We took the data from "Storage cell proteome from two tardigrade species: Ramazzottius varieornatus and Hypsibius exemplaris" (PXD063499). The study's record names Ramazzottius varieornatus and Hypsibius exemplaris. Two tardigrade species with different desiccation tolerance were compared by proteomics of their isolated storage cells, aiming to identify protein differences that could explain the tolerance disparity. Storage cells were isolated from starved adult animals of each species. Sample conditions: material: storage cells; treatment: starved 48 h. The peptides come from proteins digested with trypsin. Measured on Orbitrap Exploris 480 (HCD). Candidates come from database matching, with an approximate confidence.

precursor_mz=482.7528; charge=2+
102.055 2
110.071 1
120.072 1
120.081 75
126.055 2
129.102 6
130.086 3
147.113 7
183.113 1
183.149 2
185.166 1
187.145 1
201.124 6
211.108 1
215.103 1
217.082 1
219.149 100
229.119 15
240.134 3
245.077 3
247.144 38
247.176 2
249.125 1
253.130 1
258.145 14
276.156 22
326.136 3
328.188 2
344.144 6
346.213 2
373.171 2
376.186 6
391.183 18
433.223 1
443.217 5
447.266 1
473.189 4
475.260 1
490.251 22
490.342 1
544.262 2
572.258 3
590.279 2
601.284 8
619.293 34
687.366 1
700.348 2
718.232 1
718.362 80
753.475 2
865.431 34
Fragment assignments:
- 147.113: y1 +K
- 276.156: y2 +E
- 391.183: y3 +D
- 490.251: y4 +V
- 619.293: y5 +E
- 718.362: y6 +V
- 865.431: y7 +F
- 433.223: y7++
- 247.144: b2 +VF
- 346.213: b3 +V
- 475.260: b4 +E
- 129.102: y1-H2O
- 130.086: y1-NH3
- 258.145: y2-H2O
- 373.171: y3-H2O
- 601.284: y5-H2O
- 700.348: y6-H2O
- 219.149: a2
- 201.124: internal VE-CO
- 211.108: internal VE-H2O
- 215.103: internal VD
- 217.082: internal DE-CO
- 229.119: internal VE
- 245.077: internal DE
- 326.136: internal EVD-H2O
- 328.188: internal VEV
- 344.144: internal EVD
- 376.186: internal FVE
- 443.217: internal VEVD
- 473.189: internal EVDE
- 102.055: immonium E
- 120.081: immonium F
Proposed peptide: VFVEVDEK
Confidence: 99%
Bond coverage: 7 of 7
From protein: Serpin domain-containing protein (RvY_07940-1, A0A1D1V6U2)
Neutral mass: 963.491 Da
Residues whose order the peaks leave open: none